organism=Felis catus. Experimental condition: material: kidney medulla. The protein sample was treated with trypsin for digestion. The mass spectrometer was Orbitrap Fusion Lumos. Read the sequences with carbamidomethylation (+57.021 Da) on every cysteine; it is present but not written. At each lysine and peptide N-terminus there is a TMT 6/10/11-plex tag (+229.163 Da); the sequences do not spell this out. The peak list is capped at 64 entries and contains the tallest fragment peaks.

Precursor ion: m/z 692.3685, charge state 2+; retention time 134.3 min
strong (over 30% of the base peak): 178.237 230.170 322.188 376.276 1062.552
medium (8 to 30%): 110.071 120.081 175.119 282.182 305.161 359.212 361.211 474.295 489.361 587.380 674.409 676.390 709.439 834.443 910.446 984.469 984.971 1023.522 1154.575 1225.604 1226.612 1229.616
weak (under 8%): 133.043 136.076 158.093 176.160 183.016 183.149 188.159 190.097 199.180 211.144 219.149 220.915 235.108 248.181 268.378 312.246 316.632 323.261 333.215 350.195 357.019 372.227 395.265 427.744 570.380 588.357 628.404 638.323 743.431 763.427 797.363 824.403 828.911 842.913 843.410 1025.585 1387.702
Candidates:
#1 MLLSCIDFR | high, 99%
Monoisotopic mass: 1382.7253 Da; Backbone bonds with an ion: 7 of 8; Taxon: Felis catus; Neutral mass: 1382.722 Da; Order not fixed by the main ion series: I6-D7
Labelled peaks: 120.08 is imm. F, 133.04 is imm. C(cam), 158.09 is y1-NH3, 175.12 is y1, 230.17 is intact tag, 305.16 is y2-NH3, 322.19 is y2, 333.22 is a1, 361.21 is b1, 474.30 is b2, 587.38 is b3, 674.41 is b4, 797.36 is y6, 834.44 is b5, 910.45 is y7, 1023.52 is y8, 1062.55 is b7